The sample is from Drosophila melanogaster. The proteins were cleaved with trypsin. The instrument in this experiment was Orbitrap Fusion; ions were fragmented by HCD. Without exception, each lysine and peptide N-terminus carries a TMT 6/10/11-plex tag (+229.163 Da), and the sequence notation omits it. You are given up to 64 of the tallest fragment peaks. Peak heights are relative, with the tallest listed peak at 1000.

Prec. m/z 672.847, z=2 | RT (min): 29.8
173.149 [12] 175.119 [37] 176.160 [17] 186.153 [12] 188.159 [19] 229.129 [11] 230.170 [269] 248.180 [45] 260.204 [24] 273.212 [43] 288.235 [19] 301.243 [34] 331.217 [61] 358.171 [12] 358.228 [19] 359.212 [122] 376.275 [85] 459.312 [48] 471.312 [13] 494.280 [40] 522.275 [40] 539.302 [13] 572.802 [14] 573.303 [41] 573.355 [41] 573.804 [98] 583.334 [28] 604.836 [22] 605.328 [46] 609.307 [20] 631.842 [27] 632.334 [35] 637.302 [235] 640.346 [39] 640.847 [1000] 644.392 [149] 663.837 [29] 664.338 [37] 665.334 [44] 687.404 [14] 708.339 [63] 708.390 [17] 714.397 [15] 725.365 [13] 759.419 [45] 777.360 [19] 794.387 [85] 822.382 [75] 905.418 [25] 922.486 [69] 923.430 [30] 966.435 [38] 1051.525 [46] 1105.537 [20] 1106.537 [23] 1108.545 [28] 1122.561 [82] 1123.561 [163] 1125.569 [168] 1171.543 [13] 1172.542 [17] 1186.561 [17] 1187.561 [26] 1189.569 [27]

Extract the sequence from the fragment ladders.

From precursor m/z 672.847 and charge 2+, the neutral mass comes to 1343.679 Da.

The b ions, taken from the N-terminus, build up from a proton (1.007):
b1 359.212: +358.205 = E with the terminal +229.16
b2 522.275: +163.063 = Y
b3 637.302: +115.027 = D
b4 708.339: +71.037 = A
b5 822.382: +114.043 = N
From the last b ion up to MH+ less water: 504.29 = tentatively K(+229.16) + M(+15.99), order unknown

Putting the steps together: EYDAN<gap 504.29>. This is not a full sequence.

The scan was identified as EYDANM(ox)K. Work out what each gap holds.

The gap of 504.29 is M(ox)K(tmt), calculated 504.293.
The peptide's calculated mass is 1343.680 Da.

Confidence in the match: secure, 99%
Annotated peaks: 640.85 = p-CH4SO^2+, 230.17 = tag ion, 637.30 = b3, 644.39 = y4-CH4SO, 359.21 = b1, 376.28 = y1, 794.39 = a5, 822.38 = b5, 922.49 = y6-CH4SO, 708.34 = b4, 331.22 = a1, 459.31 = y2-CH4SO, 759.42 = y5-CH4SO, 573.36 = y3-CH4SO, 494.28 = a2, 522.28 = b2, 664.34 = p-NH3^2+, 663.84 = p-H2O^2+, 905.42 = b6-CH4SO, 609.31 = a3, 708.39 = y4